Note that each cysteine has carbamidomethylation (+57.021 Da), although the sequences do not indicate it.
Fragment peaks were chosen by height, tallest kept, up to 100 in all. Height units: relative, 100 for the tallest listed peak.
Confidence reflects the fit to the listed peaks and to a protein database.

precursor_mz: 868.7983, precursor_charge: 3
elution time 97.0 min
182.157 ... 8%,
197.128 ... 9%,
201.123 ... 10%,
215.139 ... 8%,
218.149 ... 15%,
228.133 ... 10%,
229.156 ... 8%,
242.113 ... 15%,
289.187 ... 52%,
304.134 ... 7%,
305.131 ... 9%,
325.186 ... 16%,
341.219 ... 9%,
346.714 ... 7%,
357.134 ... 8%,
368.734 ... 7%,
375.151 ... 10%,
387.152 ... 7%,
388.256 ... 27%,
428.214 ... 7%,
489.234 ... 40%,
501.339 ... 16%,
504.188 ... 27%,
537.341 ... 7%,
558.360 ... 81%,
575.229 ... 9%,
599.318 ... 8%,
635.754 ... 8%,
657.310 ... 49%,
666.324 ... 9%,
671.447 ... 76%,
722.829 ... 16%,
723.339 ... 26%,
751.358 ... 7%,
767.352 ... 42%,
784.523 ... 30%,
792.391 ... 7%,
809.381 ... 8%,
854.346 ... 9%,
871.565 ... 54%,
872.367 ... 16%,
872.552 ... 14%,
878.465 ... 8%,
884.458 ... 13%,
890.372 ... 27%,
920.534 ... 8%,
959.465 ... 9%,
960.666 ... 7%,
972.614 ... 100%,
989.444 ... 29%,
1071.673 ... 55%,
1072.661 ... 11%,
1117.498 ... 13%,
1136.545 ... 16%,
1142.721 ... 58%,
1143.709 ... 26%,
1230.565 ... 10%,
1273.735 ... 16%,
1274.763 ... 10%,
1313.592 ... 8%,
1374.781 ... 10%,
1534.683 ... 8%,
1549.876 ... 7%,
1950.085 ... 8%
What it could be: {"STADEADSLVQLTMAVTSLIGLVAAK": 0.99}
Calculated monoisotopic mass: 2603.3728 Da
Matched intensity: 64%
Bonds covered: 19 of 25
From protein: Protein FAM114A2 (PSYICH_LOCUS5663, A0A9P0CNG2)
Residues: 575-600
Precursor neutral mass: 2603.373 Da
Peaks accounted for: 197.128 = int. LT-H2O, 201.123 = y2-NH3, 215.139 = int. LT, 218.149 = y2, 228.133 = int. VQ, 242.113 = b3-H2O, 289.187 = y3, 304.134 = int. TMA, 341.219 = int. LVQ, 357.134 = b4-H2O, 375.151 = b4, 387.152 = int. ADEA, 388.256 = y4, 501.339 = y5, 504.188 = b5, 558.360 = y6, 575.229 = b6, 671.447 = y7, 784.523 = y8, 871.565 = y9, 872.367 = b9-H2O, 890.372 = b9, 972.614 = y10, 989.444 = b10, 1071.673 = y11, 1117.498 = b11, 1142.721 = y12, 1230.565 = b12, 1273.735 = y13, 1374.781 = y14

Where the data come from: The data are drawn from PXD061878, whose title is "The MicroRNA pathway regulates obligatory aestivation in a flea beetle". Sample origin: Psylliodes chrysocephalus. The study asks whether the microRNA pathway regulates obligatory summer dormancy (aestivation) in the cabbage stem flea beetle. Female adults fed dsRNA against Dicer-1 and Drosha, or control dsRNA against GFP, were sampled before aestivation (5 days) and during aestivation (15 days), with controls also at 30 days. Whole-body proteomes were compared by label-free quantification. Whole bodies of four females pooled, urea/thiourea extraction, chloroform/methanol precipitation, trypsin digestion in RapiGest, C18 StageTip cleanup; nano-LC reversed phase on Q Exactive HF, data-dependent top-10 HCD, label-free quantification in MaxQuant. Sample conditions: material: whole body, adult females (pool of 4). Digestion was done with trypsin. Fragmentation was done with HCD.